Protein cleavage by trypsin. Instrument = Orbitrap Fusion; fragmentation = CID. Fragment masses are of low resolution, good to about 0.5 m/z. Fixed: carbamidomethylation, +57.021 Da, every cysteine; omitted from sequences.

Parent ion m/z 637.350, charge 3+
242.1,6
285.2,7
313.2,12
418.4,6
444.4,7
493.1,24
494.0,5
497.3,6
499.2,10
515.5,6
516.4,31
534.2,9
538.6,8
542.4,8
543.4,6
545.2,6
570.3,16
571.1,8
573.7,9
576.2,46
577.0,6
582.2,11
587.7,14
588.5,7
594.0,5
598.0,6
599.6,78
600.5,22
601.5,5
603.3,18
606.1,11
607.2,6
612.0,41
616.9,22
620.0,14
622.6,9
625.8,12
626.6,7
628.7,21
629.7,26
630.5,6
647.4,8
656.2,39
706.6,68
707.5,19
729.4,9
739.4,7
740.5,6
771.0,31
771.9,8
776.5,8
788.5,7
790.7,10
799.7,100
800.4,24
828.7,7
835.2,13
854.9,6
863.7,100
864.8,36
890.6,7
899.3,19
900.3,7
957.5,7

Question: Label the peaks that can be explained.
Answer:
515.5	y4
800.4	y7
444.4	y8 2+
493.1	y9 2+
542.4	y10 2+
599.6	y11 2+
656.2	y12 2+
706.6	y13 2+
771.0	y14 2+
799.7	y15 2+
835.2	y16 2+
863.7	y17 2+
576.2	y17 3+
899.3	y18 2+
242.1	b3
313.2	b4
499.2	b6
776.5	b16 2+
497.3	y4-H2O
582.2	b7-H2O

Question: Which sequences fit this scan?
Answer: LAGAGETINVPSVGERPSR
Match confidence: 0.99

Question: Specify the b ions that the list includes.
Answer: b3, b4, b6 and b16.